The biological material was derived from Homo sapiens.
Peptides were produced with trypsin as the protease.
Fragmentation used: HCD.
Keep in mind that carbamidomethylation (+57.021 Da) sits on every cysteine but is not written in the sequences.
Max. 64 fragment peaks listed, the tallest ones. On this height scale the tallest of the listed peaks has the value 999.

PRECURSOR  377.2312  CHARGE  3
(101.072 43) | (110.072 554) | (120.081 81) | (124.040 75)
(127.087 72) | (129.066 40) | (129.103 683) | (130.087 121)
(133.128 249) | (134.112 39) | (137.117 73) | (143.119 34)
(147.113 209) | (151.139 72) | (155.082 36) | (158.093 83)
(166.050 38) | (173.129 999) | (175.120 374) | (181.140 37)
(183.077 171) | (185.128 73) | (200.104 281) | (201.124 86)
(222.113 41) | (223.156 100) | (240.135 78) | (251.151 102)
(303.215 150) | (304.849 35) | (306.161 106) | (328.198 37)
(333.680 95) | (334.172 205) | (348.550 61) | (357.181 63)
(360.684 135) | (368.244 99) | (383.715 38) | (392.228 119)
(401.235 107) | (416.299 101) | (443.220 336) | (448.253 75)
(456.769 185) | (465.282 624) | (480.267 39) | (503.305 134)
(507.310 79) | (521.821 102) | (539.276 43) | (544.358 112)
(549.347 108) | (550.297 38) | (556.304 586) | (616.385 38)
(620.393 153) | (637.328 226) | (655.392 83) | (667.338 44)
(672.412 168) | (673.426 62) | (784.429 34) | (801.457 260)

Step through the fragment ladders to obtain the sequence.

The precursor's neutral mass is 1128.672 Da, given m/z 377.2312 and charge 3+.

y ladder as read from the C-terminus, with water plus a proton (19.018) as the base:
y1 175.120: +156.102 = R
y2 303.215: +128.095 = K
y3 416.299: +113.084 = L/I
y4 544.358: +128.059 = Q
y5 672.412: +128.054 = Q
y6 801.457: +129.045 = E
Going from the last y ion to the whole peptide (MH+): 328.22 = a gap, left open

Reading, N- to C-terminus: (328.22 Da)EQQLKR (unresolved stretches are given as masses). L = Leu or Ile.

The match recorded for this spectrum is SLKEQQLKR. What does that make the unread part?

328.22 = SLK (calculated 328.211)
Its calculated mass is 1128.662 Da, and the precursor gives 1128.672.

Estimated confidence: 99%
Fragment assignments:
175.120 y1
303.215 y2
416.299 y3
544.358 y4
672.412 y5
801.457 y6
401.235 y6 2+
465.282 y7 2+
521.821 y8 2+
201.124 b2
158.093 y1-NH3
655.392 y5-NH3
328.198 y5-NH3 2+
784.429 y6-NH3
392.228 y6-H2O 2+
456.769 y7-NH3 2+
173.129 a2
101.072 immonium Q